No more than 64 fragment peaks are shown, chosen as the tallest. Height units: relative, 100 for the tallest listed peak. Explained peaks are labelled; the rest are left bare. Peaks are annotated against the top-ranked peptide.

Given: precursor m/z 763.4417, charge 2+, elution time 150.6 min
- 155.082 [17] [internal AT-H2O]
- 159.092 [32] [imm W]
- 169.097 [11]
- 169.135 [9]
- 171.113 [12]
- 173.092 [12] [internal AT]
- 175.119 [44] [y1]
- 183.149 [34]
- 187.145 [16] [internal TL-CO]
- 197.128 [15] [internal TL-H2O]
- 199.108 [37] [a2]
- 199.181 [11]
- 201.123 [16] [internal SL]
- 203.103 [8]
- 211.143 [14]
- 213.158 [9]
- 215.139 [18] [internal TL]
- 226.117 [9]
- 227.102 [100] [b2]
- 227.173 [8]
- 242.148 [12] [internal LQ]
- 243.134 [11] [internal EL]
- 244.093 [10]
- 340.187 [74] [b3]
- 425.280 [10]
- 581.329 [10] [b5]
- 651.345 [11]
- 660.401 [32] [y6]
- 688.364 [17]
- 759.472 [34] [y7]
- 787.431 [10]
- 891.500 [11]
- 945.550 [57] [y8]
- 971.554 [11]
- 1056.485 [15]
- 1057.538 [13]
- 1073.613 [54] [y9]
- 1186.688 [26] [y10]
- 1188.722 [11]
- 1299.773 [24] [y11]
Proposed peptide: PELLQWVSLATLR, near certain
Modifications: none
Monoisotopic mass: 1524.8664 Da
Precursor error: +1.6 ppm
Explained intensity: 72%
Backbone bonds with an ion: 7 of 12
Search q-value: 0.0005
Protein match: Peptidyl-prolyl cis-trans isomerase (fkpB, Q1LJD4)
Specificity: one end was not made by the enzyme
Order not shown by the fragments: P1-E2, S8-L12

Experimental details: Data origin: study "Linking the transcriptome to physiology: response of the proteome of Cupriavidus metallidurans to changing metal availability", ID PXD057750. Sample source (organism): Cupriavidus metallidurans CH34. The sample: medium: Tris-buffered mineral salt medium with sodium gluconate. The protease used was trypsin. MS/MS on Orbitrap Exploris 480, fragmentation by HCD.